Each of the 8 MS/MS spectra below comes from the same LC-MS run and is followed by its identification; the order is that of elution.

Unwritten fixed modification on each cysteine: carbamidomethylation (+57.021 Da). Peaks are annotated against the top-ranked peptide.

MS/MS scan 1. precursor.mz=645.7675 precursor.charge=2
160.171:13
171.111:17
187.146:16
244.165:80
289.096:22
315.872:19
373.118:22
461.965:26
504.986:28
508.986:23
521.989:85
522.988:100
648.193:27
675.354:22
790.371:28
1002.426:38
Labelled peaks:
y2	244.17
y7	790.37
y9	1002.43
b2	289.10
int. CPD	373.12
Candidate: QCPDCPSAMPK (90%)
Modified residues: only the fixed ones
From protein: Fetuin B (fetub, A0A1S3KK24)
Location: 144-154

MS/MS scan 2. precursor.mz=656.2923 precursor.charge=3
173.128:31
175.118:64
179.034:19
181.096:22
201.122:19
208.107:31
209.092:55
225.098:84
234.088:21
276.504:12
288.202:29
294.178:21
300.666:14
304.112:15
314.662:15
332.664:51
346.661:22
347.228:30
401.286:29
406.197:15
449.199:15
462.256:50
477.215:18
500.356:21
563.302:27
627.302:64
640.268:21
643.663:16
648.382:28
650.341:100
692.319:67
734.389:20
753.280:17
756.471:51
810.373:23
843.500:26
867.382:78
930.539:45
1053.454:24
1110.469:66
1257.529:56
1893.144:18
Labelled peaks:
y3	347.23
y4	462.26
y5	563.30
y6	650.34
y7	810.37
y8	867.38
y10	1053.45
y11	1110.47
y12	1257.53
b2-H2O	208.11
b2-NH3	209.09
b6-H2O	692.32
b6-H2O²⁺	346.66
b8-NH3²⁺	449.20
b9-H2O²⁺	477.22
int. SI-CO	173.13
int. SI	201.12
int. SH	225.10
int. STD	304.11
Candidate: QPIM[Oxidation]SHFGGEGCSTDSIK (99%)
Modified residues: oxidation on M4
From protein: LOW QUALITY PROTEIN: complement factor I (cfi, A0ABM3EF61)
Location: 175-192

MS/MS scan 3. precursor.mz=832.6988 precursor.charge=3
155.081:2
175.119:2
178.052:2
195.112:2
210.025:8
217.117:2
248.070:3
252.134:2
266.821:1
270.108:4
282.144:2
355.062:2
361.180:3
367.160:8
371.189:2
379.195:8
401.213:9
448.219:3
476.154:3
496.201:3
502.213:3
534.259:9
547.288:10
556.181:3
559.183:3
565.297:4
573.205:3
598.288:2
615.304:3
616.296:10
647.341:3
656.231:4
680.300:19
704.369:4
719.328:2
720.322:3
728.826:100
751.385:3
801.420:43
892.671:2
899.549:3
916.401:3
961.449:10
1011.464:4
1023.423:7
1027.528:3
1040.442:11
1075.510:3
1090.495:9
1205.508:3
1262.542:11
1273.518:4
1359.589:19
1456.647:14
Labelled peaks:
y1	175.12
y5	534.26
y6	647.34
y7	704.37
y8	801.42
y8²⁺	401.21
y9	961.45
y10	1090.50
y11	1205.51
y12	1262.54
y13	1359.59
y13²⁺	680.30
y14	1456.65
y14²⁺	728.83
b2	248.07
b4	476.15
b5	573.21
b10	1040.44
b5-NH3	556.18
b10-NH3	1023.42
int. PG	155.08
int. PP	195.11
int. PPG	252.13
int. PGD	270.11
int. PPS	282.14
int. PPGD	367.16
int. PSSV	371.19
int. PPPS	379.20
int. PPGDE	496.20
int. PGDEC	559.18
int. PPPSSV	565.30
int. PPGDEC	656.23
Candidate: SCNNPPPSSVPPGDECPGLGSNTR (99%)
Modified residues: only the fixed ones
From protein: Properdin-like (LOC106572045, A0A1S3MDI6)
Location: 217-240

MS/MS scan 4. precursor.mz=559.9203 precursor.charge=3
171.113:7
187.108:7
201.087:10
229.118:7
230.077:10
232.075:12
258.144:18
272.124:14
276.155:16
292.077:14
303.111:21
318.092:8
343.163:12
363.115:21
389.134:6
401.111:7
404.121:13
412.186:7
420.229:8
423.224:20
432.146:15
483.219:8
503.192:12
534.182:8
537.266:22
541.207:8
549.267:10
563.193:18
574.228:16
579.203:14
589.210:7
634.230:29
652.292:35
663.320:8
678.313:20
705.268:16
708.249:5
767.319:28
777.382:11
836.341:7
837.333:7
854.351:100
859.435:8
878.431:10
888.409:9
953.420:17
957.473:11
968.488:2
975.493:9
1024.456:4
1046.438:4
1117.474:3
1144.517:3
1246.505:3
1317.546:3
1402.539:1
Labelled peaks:
y3	420.23
y4	549.27
y5	678.31
y6	777.38
y7	878.43
y8	975.49
b2	229.12
y8-H2O	957.47
y10-NH3	1144.52
Candidate: IDCQDAPTVEECIK (90%)
Modified residues: only the fixed ones

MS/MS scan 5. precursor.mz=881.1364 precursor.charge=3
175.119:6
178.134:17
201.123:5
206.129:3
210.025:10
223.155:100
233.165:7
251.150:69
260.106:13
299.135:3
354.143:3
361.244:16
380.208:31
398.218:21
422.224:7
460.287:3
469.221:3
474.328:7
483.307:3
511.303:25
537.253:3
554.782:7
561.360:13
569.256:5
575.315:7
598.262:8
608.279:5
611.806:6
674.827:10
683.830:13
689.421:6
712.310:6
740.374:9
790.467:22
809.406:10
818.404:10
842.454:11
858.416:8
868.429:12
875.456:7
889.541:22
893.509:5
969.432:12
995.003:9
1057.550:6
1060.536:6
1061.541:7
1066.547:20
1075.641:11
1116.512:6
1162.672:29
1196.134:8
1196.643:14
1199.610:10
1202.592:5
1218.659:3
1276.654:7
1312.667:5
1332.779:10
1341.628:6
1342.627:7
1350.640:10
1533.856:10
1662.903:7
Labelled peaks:
y3	361.24
y4	474.33
y5	561.36
y6	689.42
y7	790.47
y8	889.54
y10	1075.64
y11	1162.67
y13	1332.78
y15	1533.86
y16	1662.90
y22²⁺	1196.13
b2	251.15
b3	398.22
b4	511.30
b7	842.45
b9²⁺	554.78
b10²⁺	611.81
b12²⁺	683.83
b13²⁺	740.37
y20-NH3²⁺	1057.55
b3-H2O	380.21
b12-H2O²⁺	674.83
b15-H2O²⁺	818.40
b16-NH3²⁺	868.43
a2	223.16
a4	483.31
p-NH3³⁺	875.46
int. IS	201.12
int. SHE	354.14
int. PFSH	469.22
int. PFSHE	598.26
int. PFSHEN	712.31
y22²⁺ M+1	1196.64
Candidate: HIFLPFSHENSGISSVVTQSLTLK (99%)
Modified residues: none
From protein: Apolipoprotein B-100 (apoba, A0A1S3SQ44)
Location: 253-276

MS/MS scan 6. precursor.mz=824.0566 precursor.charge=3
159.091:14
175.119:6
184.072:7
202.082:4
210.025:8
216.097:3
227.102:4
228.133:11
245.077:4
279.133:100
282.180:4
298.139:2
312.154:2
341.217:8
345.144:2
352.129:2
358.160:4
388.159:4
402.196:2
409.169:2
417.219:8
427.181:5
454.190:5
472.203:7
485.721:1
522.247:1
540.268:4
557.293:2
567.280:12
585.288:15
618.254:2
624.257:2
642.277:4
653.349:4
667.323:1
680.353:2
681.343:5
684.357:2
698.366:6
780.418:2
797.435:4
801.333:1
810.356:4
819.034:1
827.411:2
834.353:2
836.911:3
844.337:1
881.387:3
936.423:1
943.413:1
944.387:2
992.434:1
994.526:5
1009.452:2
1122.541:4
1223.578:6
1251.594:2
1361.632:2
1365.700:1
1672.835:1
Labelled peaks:
y1	175.12
y4	417.22
y7	810.36
y8	881.39
y9	1009.45
y10	1122.54
y11	1223.58
b2	202.08
b3	388.16
y15-H2O²⁺	827.41
b2-H2O	184.07
imm. W	159.09
Candidate: SNWYTFPITHTLQAFMDGGQR (90%)
Modified residues: none
From protein: Inhibin beta B chain (LOC106582672, A0A1S3P1N4)
Location: 227-247

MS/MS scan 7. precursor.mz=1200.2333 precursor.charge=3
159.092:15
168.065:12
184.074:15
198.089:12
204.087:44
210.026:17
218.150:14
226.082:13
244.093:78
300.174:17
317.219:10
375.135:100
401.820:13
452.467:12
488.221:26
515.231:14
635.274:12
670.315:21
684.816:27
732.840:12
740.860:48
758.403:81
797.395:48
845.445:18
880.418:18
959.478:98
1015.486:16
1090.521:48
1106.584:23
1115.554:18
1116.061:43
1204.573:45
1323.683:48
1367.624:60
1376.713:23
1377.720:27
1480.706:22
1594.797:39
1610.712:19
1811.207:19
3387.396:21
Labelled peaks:
y2	218.15
y3	317.22
y7	758.40
y8	845.45
y10	959.48
y11	1090.52
y12	1204.57
y16	1610.71
b2	244.09
b3	375.14
b4	488.22
b11	1367.62
b12	1480.71
b12²⁺	740.86
b13²⁺	797.40
b2-H2O	226.08
Candidate: NEMLFMEVHHVLIFFTDGAYNMGGSPENTVAK (90%)
Modified residues: none
From protein: C3/C5 convertase (LOC106563698, A0A1S3L2E5)
Location: 367-398

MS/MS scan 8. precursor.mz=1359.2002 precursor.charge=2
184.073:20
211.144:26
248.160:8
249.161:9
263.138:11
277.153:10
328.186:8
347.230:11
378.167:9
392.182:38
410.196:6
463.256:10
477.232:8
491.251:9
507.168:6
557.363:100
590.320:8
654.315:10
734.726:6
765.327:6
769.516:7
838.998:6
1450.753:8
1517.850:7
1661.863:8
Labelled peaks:
y2	248.16
y3	347.23
y5	557.36
y7	769.52
y15	1661.86
b2	277.15
b3	392.18
b4	491.25
b5	654.32
a2	249.16
a4	463.26
int. PL	211.14
int. VY	263.14
int. LDV	328.19
int. DVY	378.17
int. DVYV	477.23
Candidate: YLDVYVFGVGSEIFDEDIVPLVTK (90%)
Modified residues: none
From protein: C3/C5 convertase (LOC106563698, A0A1S3L2E5)
Location: 414-437

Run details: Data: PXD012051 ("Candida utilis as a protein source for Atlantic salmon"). The sample analysed here came from Salmo salar. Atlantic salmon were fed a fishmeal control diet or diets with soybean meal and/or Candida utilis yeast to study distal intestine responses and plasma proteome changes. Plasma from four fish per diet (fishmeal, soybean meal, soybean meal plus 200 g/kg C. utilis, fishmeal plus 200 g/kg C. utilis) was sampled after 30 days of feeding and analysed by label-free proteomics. Experimental condition: material: blood plasma. The digestion used trypsin. Spectrometer: Q Exactive.